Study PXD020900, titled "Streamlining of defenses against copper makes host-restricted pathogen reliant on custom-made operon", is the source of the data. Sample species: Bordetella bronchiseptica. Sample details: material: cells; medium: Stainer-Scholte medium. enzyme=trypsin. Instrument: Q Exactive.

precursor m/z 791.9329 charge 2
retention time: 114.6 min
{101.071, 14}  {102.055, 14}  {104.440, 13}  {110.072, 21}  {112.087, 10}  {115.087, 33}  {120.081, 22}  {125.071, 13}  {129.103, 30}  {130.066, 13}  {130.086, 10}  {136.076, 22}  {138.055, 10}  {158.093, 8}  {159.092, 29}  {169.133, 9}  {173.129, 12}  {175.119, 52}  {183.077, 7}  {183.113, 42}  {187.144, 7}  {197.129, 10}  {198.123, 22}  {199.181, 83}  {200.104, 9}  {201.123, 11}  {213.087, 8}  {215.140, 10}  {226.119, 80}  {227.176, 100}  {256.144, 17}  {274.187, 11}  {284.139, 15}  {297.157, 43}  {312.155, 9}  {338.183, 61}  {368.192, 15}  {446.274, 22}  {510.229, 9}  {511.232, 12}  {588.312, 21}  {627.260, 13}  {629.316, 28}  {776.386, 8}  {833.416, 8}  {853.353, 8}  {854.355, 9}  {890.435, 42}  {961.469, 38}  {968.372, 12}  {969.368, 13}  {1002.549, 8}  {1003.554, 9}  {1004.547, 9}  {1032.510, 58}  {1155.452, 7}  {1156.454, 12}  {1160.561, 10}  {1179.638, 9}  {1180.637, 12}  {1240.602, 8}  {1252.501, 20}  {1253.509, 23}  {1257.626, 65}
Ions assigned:
y1 +R 175.119
y4 +TVA 446.274
y7 +TND 776.386
y8 +G 833.416
y9 +G 890.435
y10 +A 961.469
y11 +A 1032.510
y12 +Q 1160.561
y13 +P 1257.626
y13^2 629.316
b2 +II 227.176
y1-NH3 158.093
y13-NH3 1240.602
b11-H2O 1004.547
a2 199.181
int. AAG 200.104
int. PQA 297.157
int. PQAA 368.192
imm(Q) 101.071
imm(R-NH3) 112.087
Possible identities:
  IIVPQAAGGTNDTVAR (99%)
Modified residues: none
Elemental formula: C67H115N21O23
Calculated monoisotopic mass: 1581.8475 Da
Mass error: +2.4 ppm
Protein: Tripartite tricarboxylate transporter family receptor (L490_2569, A0ABR4RDD8)
Neutral mass: 1581.851 Da
Order not fixed by the main ion series: T10-D12, T13-A15